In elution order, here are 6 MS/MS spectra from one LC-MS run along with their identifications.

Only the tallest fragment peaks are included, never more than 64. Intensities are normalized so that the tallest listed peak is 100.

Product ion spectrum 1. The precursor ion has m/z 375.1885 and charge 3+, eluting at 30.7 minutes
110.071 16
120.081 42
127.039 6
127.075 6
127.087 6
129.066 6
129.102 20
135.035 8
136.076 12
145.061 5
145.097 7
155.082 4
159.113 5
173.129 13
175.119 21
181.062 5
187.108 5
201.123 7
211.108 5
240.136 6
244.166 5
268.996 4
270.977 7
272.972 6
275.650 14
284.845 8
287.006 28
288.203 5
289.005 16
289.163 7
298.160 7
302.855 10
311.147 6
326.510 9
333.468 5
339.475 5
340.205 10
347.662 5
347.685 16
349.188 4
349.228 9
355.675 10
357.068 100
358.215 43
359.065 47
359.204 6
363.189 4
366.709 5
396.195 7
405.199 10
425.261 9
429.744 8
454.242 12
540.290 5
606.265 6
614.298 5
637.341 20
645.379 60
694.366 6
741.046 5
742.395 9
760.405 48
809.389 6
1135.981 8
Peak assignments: 175.119: y1, 288.203: y2, 425.261: y3, 540.290: y4, 637.341: y5, 694.366: y6, 347.685: y6++, 809.389: y7, 405.199: y7++, 396.195: y7-H2O++, 110.071: imm(H)
Match: NSIDGPDHLR (prob. 90%)
PTMs: none
Elemental formula: C46H74N16O17
Bond coverage: 7 of 9
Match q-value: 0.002
Source protein: Trafficking protein particle complex subunit 8 (TRAPPC8, Q9Y2L5)
Order not fixed by the main ion series: N1-I3

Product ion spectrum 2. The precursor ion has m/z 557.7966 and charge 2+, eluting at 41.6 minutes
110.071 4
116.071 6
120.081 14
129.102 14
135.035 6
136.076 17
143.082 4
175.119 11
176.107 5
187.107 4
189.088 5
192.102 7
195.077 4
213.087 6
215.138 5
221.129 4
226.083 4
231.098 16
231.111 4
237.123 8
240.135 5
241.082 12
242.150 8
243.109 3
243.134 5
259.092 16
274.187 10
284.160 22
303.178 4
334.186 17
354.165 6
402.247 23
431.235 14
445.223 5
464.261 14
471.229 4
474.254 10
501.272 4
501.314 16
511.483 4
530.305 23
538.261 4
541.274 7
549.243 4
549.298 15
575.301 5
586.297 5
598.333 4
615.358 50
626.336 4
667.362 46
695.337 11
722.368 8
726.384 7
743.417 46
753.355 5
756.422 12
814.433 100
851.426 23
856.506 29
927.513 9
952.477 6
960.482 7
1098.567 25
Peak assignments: 274.187: y2, 402.247: y3, 501.314: y4, 615.358: y5, 743.417: y6, 856.506: y7, 259.092: b2, 598.333: y5-NH3, 726.384: y6-NH3, 241.082: b2-H2O, 354.165: b3-H2O, 695.337: b6-H2O, 231.098: a2
Match: EELQNVQRV (prob. 99%)
PTMs: none
Elemental formula: C46H79N15O17
Bond coverage: 6 of 8
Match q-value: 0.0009
Source protein: Normal mucosa of esophagus-specific gene 1 protein (NMES1, Q9C002)
Order not fixed by the main ion series: R8-V9
Further peaks fit a co-eluting peptide: STIFHVQQR, charge 2, m/z 558.30; its peaks: 175.119: y1, 189.088: b2, 303.178: y2, 431.235: y3, 530.305: y4, 586.297: b5, 667.362: y5, 814.433: y6, 927.513: y7

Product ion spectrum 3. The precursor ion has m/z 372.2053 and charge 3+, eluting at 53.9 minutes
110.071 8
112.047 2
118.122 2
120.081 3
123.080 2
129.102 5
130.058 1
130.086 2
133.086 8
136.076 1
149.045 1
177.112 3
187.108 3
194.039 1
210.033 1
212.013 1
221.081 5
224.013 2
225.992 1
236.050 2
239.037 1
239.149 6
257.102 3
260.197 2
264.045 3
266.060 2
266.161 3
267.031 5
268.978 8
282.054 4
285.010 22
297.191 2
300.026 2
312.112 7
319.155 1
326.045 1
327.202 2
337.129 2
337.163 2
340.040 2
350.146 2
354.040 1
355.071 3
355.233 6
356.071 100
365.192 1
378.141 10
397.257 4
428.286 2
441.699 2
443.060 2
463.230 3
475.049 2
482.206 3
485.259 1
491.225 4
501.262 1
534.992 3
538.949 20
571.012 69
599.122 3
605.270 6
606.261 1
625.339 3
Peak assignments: 260.197: y2, 397.257: y3, 378.141: b3, 491.225: b4, 605.270: b5, 350.146: a3, 463.230: a4, 110.071: imm(H)
Match: [-17.0265]-QEHINIHKL (prob. 90%)
PTMs: cyclisation to pyroglutamate on the N-terminus
Elemental formula: C50H79N15O14
Bond coverage: 5 of 8
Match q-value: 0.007
Source protein: Src substrate cortactin (CTTN, Q14247)
Order not fixed by the main ion series: Q1-H3, K8-L9

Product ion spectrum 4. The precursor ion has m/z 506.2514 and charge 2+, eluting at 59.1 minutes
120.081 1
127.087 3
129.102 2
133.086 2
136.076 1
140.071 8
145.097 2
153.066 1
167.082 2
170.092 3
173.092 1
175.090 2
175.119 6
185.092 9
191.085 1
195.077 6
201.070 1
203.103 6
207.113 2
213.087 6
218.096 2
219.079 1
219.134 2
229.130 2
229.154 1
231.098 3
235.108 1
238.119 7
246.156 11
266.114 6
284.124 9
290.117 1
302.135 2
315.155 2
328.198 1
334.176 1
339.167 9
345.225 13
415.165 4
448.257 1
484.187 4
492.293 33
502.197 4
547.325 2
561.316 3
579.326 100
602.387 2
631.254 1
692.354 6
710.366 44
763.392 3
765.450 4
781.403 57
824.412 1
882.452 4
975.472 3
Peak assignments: 175.119: y1, 246.156: y2, 345.225: y3, 492.293: y4, 579.326: y5, 710.366: y6, 781.403: y7, 882.452: y8, 231.098: b2, 302.135: b3, 229.130: y2-NH3, 328.198: y3-NH3, 561.316: y5-H2O, 692.354: y6-H2O, 763.392: y7-H2O, 213.087: b2-H2O, 284.124: b3-H2O, 415.165: b4-H2O, 502.197: b5-H2O, 203.103: a2, 145.097: internal TA-CO, 173.092: internal TA, 191.085: internal MS-CO, 201.070: internal MS-H2O, 207.113: internal SF-CO, 219.079: internal MS, 235.108: internal SF, 290.117: internal AMS, 334.176: internal SFV, 120.081: imm(F)
Match: ETAMSFVAR (prob. 99%)
PTMs: none
Elemental formula: C43H70N12O14S
Bond coverage: 8 of 8
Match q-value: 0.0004
Source protein: Collagen alpha-3(VI) chain (COL6A3, P12111)
Order not fixed by the main ion series: none

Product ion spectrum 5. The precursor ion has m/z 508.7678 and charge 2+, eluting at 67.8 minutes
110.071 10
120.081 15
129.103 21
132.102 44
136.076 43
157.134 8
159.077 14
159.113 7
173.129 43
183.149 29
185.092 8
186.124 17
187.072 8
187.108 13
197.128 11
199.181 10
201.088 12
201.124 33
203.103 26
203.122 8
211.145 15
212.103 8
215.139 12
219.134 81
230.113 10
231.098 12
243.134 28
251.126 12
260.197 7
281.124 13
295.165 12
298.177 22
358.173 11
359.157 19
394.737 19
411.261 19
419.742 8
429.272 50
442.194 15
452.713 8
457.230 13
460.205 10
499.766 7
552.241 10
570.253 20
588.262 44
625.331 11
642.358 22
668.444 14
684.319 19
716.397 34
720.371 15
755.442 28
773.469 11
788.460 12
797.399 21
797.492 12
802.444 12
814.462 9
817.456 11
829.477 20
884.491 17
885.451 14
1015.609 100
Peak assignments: 132.102: y1, 219.134: y2, 429.272: y4, 231.098: b2, 359.157: b3, 460.205: b4, 588.262: b5, 201.124: y2-H2O, 411.261: y4-H2O, 442.194: b4-H2O, 570.253: b5-H2O, 203.103: a2, 499.766: precursor-H2O++, 298.177: internal PLS, 358.173: internal QTQ
Match: TEQTQPLSL (prob. 99%)
PTMs: none
Elemental formula: C43H73N11O17
Bond coverage: 6 of 8
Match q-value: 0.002
Source protein: Transcription factor 7-like 2 (TCF7L2, Q9NQB0)
Order not fixed by the main ion series: T1-E2, P6-L7

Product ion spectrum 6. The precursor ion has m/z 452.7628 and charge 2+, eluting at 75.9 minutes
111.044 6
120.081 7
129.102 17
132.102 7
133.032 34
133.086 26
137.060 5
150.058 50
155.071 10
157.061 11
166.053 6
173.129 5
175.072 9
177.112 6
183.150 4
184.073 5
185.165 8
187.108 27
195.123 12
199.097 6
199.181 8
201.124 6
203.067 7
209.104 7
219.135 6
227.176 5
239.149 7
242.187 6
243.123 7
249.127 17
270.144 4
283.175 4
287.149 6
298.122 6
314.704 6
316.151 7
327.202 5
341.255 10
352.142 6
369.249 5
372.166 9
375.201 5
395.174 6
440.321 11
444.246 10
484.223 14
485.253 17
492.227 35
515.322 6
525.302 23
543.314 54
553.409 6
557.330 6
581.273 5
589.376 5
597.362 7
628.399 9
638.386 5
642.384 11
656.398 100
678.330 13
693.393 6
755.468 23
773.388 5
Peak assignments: 150.058: y1, 249.127: y2, 589.376: y5, 203.067: b2, 316.151: b3, 444.246: b4, 543.314: b5, 656.398: b6, 755.468: b7, 525.302: b5-H2O, 638.386: b6-H2O, 175.072: a2, 515.322: a5, 341.255: internal LKV, 440.321: internal KVIV
Match: SDLKVIVM (prob. 99%)
PTMs: none
Elemental formula: C40H73N9O12S
Bond coverage: 6 of 7
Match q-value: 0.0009
Source protein: ATP-dependent RNA helicase DHX15 (DHX15, O43143)
Order not fixed by the main ion series: S1-D2

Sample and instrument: Sample: Homo sapiens. Sample details: material: primary tumor tissue (colon); clinical group: colorectal adenocarcinoma; extract: HLA class I peptides (W6/32 immunoprecipitation). The spectra come from peptides that were not subjected to protease digestion. MS/MS acquired on Orbitrap Ascend.